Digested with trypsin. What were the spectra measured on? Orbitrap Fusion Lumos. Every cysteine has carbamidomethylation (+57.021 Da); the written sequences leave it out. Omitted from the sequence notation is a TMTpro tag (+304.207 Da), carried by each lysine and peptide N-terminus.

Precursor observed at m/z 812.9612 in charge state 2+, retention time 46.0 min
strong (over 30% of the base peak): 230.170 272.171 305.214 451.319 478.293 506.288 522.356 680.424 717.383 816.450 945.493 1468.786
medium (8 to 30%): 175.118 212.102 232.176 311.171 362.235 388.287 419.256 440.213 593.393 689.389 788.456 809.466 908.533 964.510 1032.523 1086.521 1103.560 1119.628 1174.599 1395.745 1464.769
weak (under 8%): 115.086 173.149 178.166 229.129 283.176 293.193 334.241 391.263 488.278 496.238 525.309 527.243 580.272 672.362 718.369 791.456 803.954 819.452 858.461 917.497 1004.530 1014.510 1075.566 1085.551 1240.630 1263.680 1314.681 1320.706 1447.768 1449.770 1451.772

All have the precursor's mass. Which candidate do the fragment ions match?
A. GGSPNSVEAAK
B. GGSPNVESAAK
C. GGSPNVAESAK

Selected: B, GGSPNVESAAK. Matches (b and y ions) = 13 for A, 17 for B and 13 for C.

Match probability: 0.99
Peaks accounted for: {"212.102": "internal-PN", "305.214": "cleaved tag", "311.171": "internal-PNV", "334.241": "a1", "362.235": "b1", "391.263": "a2", "419.256": "b2", "440.213": "internal-PNVE", "451.319": "y1", "478.293": "a3", "488.278": "b3-H2O", "506.288": "b3", "522.356": "y2", "527.243": "internal-PNVES", "593.393": "y3", "680.424": "y4", "689.389": "a5", "717.383": "b5", "788.456": "a6", "791.456": "y5-H2O", "803.954": "precursor-H2O++", "809.466": "y5", "816.450": "b6", "908.533": "y6", "917.497": "a7", "945.493": "b7", "1004.530": "a8", "1014.510": "b8-H2O", "1032.523": "b8", "1075.566": "a9", "1085.551": "b9-H2O", "1103.560": "b9", "1119.628": "y8", "1174.599": "b10", "1263.680": "y10"}